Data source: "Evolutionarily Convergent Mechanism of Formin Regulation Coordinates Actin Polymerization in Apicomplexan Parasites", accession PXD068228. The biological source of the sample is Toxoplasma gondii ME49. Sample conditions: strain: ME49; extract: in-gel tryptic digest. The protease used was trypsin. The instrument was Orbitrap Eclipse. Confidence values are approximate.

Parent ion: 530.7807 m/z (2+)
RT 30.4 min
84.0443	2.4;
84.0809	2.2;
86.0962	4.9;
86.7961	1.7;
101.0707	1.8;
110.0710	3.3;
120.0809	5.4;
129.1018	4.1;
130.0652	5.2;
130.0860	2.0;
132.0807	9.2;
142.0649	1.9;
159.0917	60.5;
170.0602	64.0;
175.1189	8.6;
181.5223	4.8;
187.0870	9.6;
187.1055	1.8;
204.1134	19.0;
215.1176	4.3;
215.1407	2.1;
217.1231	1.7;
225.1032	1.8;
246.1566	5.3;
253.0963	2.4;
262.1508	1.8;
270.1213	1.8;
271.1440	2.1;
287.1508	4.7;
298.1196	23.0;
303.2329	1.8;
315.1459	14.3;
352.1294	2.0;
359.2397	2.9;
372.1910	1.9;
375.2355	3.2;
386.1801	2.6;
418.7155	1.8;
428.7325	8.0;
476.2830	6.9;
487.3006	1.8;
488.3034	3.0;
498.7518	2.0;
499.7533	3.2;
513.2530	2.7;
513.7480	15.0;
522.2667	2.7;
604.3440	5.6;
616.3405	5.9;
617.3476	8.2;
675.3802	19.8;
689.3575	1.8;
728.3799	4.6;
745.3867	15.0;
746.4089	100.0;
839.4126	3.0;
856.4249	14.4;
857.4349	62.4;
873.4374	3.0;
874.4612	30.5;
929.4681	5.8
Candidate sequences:
1) WQAAQTLSR [0.99]
Modified residues: none; Elemental formula: C46H73N15O14; Theoretical neutral mass: 1059.5461 Da; Intensity explained: 59%; Protein: Aminopeptidase n, putative (TGME49_224460, S8EU57); Measured neutral mass: 1059.547 Da
Marked peaks:
746.4089 → y7
857.4349 → y8-17
159.0917 → imm W
874.4612 → y8
298.1196 → b2-17
675.3802 → y6
315.1459 → b2
175.1189 → y1
428.7325 → y8-18^2
476.2830 → y4
604.3440 → y5
86.0962 → imm L/I
287.1508 → a2
375.2355 → y3
522.2667 → precursor-17^2
386.1801 → b3
84.0443 → imm Q-17
215.1407 → TL internal
372.1910 → AAQT internal
262.1508 → y2
101.0707 → imm Q
Likely also present: WQEEQLAR, 2+, precursor 530.26. Ions: y2 246.1566, y3 359.2397, y4 487.3006, y5 616.3405, y6 745.3867, y7 873.4374